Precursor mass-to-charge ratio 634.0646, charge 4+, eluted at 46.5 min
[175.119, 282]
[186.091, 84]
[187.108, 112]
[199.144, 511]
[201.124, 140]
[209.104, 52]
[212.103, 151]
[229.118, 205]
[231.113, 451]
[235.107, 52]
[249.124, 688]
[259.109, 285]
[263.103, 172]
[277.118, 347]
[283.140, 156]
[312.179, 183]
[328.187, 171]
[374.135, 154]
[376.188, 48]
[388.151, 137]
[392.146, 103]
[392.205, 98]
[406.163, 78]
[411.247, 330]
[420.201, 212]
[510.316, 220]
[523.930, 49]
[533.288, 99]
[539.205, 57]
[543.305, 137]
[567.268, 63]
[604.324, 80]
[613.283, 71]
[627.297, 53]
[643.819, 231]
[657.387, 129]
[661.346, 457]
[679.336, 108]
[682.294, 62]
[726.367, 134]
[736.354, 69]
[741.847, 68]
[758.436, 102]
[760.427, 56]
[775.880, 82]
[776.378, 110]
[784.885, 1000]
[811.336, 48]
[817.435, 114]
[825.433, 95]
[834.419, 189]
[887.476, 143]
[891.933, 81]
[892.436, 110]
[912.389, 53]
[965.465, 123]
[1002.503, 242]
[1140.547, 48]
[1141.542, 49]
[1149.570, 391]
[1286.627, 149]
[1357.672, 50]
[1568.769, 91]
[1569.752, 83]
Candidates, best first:
1) VVEFEFDVPNAHFDETFVVHR (prob. 99%)
Modifications: none | Precursor mass error: +8.6 ppm | Protein: Hexamerin-like protein 2 (E0WBM7) | Measured neutral mass: 2532.229 Da
Annotated peaks: y1 (175.119), b2 (199.144), int VE-CO (201.124), int AH (209.104), int PN (212.103), int VE (229.118), int TF-H2O (231.113), int FD-CO (235.107), int TF (249.124), int EF-H2O (259.109), int FD (263.103), int EF (277.118), int PNA (283.140), y2 (312.179), b3 (328.187), int EFD-H2O (374.135), int VEF (376.188), int EFE-H2O (388.151), int EFD (392.146), int EFE (406.163), y3 (411.247), int PNAH (420.201), y4 (510.316), int PNAHF (567.268), y10++ (643.819), y5 (657.387), y11++ (679.336), int PNAHFD (682.294), y12++ (736.354), y6 (758.436), y13-H2O++ (775.880), y13-NH3++ (776.378), y13++ (784.885), y14++ (834.419), y7 (887.476), y15++ (891.933), y15++ isotope (892.436), b8 (965.465), y8 (1002.503), y9 (1149.570), y10 (1286.627), y11 (1357.672), y13 (1568.769)

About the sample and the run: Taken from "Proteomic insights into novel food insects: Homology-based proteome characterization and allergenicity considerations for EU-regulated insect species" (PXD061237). The sample: material: dried whole insect powder. Digestion protease: trypsin. The instrument was Q Exactive HF.